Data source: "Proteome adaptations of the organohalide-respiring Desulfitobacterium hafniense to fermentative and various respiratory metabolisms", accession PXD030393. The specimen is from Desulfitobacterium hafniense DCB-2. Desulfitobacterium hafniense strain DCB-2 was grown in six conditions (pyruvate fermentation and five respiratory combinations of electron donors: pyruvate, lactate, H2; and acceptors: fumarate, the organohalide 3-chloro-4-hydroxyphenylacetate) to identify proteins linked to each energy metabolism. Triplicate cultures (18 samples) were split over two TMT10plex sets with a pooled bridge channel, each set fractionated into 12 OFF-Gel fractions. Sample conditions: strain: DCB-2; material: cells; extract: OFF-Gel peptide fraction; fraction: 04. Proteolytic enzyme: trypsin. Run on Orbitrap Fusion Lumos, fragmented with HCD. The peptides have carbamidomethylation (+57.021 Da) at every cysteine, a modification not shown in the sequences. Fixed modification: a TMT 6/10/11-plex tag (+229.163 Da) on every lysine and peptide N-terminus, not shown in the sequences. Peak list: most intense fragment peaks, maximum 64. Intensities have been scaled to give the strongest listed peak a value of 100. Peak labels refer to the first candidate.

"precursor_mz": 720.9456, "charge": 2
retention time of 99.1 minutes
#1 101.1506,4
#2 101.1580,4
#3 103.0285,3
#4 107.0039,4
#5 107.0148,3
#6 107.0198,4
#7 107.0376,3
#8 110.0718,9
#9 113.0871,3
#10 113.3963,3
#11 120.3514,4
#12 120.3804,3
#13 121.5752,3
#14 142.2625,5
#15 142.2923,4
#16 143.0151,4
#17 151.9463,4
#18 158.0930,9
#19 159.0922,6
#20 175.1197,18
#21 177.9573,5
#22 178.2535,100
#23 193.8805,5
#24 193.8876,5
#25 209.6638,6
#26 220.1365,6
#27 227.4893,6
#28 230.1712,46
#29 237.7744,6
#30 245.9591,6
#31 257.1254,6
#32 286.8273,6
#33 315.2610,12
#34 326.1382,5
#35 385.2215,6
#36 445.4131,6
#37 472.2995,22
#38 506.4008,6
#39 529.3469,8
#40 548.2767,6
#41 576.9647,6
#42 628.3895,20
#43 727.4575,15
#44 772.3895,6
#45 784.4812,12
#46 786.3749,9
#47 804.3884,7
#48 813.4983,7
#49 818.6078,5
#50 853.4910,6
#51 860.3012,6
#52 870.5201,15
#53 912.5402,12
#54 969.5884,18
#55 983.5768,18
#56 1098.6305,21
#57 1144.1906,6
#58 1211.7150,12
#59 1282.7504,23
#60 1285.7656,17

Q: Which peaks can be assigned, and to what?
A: {"158.0930": "y1-NH3", "175.1197": "y1", "230.1712": "tag ion", "257.1254": "int. GQA", "315.2610": "a1", "472.2995": "b2", "529.3469": "y5", "628.3895": "b4", "727.4575": "b5", "784.4812": "b6", "813.4983": "y8", "853.4910": "y9-NH3", "870.5201": "y9", "912.5402": "b7", "969.5884": "y10", "983.5768": "b8", "1098.6305": "y11"}

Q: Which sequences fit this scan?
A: LEVGVGQALLGR (99%)

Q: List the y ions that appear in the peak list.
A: y1, y5, y8, y9, y10 and y11.